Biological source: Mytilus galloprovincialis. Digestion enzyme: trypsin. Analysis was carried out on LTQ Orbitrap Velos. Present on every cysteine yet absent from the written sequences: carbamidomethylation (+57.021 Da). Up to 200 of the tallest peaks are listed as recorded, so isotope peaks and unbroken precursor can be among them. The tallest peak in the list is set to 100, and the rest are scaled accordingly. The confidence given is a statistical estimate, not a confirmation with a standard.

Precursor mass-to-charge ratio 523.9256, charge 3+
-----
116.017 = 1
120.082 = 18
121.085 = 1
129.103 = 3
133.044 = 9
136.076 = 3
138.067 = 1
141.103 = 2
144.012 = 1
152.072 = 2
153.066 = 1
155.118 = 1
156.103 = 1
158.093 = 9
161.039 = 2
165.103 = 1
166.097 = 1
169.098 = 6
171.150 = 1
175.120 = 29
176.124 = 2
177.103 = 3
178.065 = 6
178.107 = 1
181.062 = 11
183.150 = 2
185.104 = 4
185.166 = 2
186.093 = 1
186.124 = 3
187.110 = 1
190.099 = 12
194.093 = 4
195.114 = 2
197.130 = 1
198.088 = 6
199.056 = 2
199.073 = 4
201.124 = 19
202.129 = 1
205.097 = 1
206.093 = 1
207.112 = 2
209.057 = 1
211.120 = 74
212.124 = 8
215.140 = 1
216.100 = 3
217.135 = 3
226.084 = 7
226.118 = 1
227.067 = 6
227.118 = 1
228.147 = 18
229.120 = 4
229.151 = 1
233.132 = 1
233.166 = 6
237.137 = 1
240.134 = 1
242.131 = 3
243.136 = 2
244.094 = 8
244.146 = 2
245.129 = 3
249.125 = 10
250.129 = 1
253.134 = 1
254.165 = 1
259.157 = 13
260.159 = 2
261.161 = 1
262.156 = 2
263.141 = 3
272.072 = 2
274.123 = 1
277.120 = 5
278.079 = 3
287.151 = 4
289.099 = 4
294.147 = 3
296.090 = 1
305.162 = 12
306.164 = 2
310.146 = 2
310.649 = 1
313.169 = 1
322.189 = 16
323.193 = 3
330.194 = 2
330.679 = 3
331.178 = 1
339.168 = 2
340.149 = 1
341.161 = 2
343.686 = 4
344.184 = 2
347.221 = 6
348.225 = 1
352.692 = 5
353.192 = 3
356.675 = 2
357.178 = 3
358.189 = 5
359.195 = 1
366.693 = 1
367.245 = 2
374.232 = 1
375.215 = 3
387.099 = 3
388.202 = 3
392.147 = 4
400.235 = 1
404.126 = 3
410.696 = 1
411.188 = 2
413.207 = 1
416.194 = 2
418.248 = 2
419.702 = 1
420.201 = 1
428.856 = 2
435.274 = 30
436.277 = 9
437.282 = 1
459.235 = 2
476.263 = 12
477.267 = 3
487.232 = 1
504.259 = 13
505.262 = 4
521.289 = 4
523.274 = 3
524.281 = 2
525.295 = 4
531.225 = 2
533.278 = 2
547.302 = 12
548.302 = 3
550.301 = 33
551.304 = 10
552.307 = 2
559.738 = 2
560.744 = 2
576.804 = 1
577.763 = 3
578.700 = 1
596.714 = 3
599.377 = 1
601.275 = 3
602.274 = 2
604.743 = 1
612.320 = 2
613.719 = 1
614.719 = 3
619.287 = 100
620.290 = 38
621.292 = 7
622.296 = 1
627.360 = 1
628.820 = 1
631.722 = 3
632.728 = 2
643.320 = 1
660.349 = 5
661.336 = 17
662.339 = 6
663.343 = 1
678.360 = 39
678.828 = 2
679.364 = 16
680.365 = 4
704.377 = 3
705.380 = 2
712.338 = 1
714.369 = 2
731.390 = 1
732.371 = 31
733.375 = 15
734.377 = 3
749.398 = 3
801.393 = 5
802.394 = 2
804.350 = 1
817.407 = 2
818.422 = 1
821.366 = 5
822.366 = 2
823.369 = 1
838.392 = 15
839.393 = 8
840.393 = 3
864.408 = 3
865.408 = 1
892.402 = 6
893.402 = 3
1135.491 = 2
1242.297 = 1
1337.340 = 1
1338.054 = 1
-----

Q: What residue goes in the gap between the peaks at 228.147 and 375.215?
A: That is a gap of 147.068, so it matches phenylalanine (F) (residue mass 147.068).

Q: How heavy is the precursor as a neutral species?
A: Mass (neutral) 1568.755 Da, computed as (m/z − 1.00728) × 3.

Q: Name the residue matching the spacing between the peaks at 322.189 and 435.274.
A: Gap of 113.085 observed, consistent with residue mass 113.084 for leucine or isoleucine (L/I).

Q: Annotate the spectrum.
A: 175.12 is y1 +R, 322.19 is y2 +F, 435.27 is y3 +L, 550.30 is y4 +D, 678.36 is y5 +Q, 838.39 is y6 +C, 419.70 is y6++, 228.15 is b2 +AR, 375.22 is b3 +F, 504.26 is b4 +E, 619.29 is b5 +D, 310.15 is b5++, 732.37 is b6 +L, 366.69 is b6++, 892.40 is b7 +C, 1135.49 is b9 +QD, 158.09 is y1-NH3, 305.16 is y2-NH3, 418.25 is y3-NH3, 533.28 is y4-NH3, 660.35 is y5-H2O, 661.34 is y5-NH3, 330.68 is y5-H2O++, 821.37 is y6-NH3, 410.70 is y6-H2O++, 411.19 is y6-NH3++, 211.12 is b2-NH3, 358.19 is b3-NH3, 487.23 is b4-NH3, 601.28 is b5-H2O, 559.74 is b9-NH3++, 347.22 is a3, 476.26 is a4, 704.38 is a6, 864.41 is a7, 201.12 is internal-DL-CO, 216.10 is internal-QD-CO, 229.12 is internal-DL, 233.17 is internal-LF-CO, 244.09 is internal-QD, 249.13 is internal-FE-CO, 261.16 is internal-LF, 274.12 is internal-LC, 277.12 is internal-FE, 289.10 is internal-CQ, 357.18 is internal-QDL, 392.15 is internal-FED, 404.13 is internal-CQD, 120.08 is immonium F, 133.04 is immonium C(cam), 121.09 is immonium F iso1, 176.12 is y1 iso1, 202.13 is internal-DL-CO iso1, 212.12 is b2-NH3 iso1, 229.15 is b2 iso1, 250.13 is internal-FE-CO iso1, 306.16 is y2-NH3 iso1, 310.65 is b5++ iso1, 323.19 is y2 iso1, 331.18 is y5-H2O++ iso1, 348.23 is a3 iso1, 359.20 is b3-NH3 iso1, 436.28 is y3 iso1, 437.28 is y3 iso2, 477.27 is a4 iso1, 505.26 is b4 iso1, 551.30 is y4 iso1, 552.31 is y4 iso2, 602.27 is b5-H2O iso1, 620.29 is b5 iso1, 621.29 is b5 iso2, 622.30 is b5 iso3, 662.34 is y5-NH3 iso1, 663.34 is y5-NH3 iso2, 679.36 is y5 iso1, 680.37 is y5 iso2, 705.38 is a6 iso1, 733.38 is b6 iso1, 734.38 is b6 iso2, 822.37 is y6-NH3 iso1, 823.37 is y6-NH3 iso2, 839.39 is y6 iso1, 840.39 is y6 iso2, 865.41 is a7 iso1, 893.40 is b7 iso1

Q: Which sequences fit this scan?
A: ARFEDLCQDLFR
ID confidence: firm, 99%

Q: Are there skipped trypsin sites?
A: Yes; the enzyme missed 1, after R2.

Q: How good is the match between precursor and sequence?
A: The calculated m/z equals 523.9208; accordingly, the error equals +9.2 ppm.

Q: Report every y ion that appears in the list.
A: y1, y2, y3, y4, y5 and y6.

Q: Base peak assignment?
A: m/z 619.287 is labelled b5, which refers to the first 5 residues (ARFED), charge 1+.